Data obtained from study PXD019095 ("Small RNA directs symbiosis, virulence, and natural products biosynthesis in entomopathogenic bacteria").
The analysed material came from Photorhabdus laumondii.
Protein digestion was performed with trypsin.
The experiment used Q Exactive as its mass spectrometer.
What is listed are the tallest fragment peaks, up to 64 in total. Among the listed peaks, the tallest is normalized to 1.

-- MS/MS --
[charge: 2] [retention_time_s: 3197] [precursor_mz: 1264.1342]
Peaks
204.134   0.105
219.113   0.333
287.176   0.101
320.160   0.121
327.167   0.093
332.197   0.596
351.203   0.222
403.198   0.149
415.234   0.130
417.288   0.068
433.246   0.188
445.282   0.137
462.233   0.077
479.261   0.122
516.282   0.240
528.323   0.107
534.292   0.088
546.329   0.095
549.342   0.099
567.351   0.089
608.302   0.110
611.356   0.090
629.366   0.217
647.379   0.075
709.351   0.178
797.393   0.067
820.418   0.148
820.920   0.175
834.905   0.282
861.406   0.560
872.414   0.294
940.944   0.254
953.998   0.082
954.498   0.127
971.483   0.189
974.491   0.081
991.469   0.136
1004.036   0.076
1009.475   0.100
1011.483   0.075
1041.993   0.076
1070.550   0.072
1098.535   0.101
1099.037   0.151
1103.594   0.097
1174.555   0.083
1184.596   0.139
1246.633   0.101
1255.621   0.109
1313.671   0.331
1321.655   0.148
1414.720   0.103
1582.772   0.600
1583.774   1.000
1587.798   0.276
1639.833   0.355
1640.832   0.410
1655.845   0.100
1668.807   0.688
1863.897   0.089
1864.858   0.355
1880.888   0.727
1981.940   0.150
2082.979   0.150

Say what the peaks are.
204.13 (y2) | 219.11 (b2) | 332.20 (b3) | 351.20 (y3) | 417.29 (a4) | 445.28 (b4) | 462.23 (y4-NH3) | 479.26 (y4) | 528.32 (b5-H2O) | 546.33 (b5) | 608.30 (y5) | 629.37 (b6-H2O) | 647.38 (b6) | 709.35 (y6) | 834.91 (y14++) | 872.41 (y7) | 940.94 (y16++) | 971.48 (y8) | 991.47 (y17++) | 1041.99 (y18++) | 1070.55 (y9) | 1098.54 (y19++) | 1099.04 (y19++ M+1) | 1184.60 (y10) | 1255.62 (precursor-NH3++) | 1321.66 (y11) | 1655.85 (b15) | 1668.81 (y14) | 1880.89 (y16) | 1981.94 (y17) | 2082.98 (y18)

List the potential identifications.
FAILTTPDPSYHNVVYTEQFGK, 0.99

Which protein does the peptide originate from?
O-succinylhomoserine sulfhydrylase (GPY51_04825, A0A6L9JNB9), residues 232 to 253.